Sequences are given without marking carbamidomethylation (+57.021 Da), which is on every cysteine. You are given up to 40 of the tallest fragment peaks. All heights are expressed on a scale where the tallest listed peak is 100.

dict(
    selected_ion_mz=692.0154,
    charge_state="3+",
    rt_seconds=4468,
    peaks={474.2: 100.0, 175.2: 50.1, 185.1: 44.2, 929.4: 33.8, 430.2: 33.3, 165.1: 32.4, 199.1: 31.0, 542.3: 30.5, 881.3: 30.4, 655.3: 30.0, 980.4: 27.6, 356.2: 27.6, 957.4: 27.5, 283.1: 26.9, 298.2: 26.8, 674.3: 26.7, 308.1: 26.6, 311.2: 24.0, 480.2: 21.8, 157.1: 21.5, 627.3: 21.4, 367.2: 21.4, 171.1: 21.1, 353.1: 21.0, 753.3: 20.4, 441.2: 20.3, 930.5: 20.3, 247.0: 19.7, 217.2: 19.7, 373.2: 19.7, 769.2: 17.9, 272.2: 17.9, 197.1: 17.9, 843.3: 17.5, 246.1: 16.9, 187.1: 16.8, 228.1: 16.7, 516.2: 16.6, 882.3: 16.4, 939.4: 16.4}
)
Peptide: [Carbamyl]-ARGITINTSHVEYDTPTR
Conf.: 0.80
Fragment assignments: {"y4": 474.2, "y1": 175.2, "b5": 542.3, "y7": 881.3, "b6": 655.3, "y8": 980.4, "y3-NH3": 356.2, "b9": 957.4, "y1-H2O": 157.1, "b4": 441.2, "y3": 373.2, "y3 2+": 187.1, "y7 isotope": 882.3, "b9-H2O": 939.4}

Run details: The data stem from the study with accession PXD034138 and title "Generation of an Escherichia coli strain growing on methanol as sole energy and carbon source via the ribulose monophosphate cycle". The analysed material came from Escherichia coli. Experimental condition: material: cells. Proteins were proteolysed with trypsin. The instrument in this experiment was Orbitrap Fusion Lumos. Expect fragment mass errors of up to 0.5 m/z.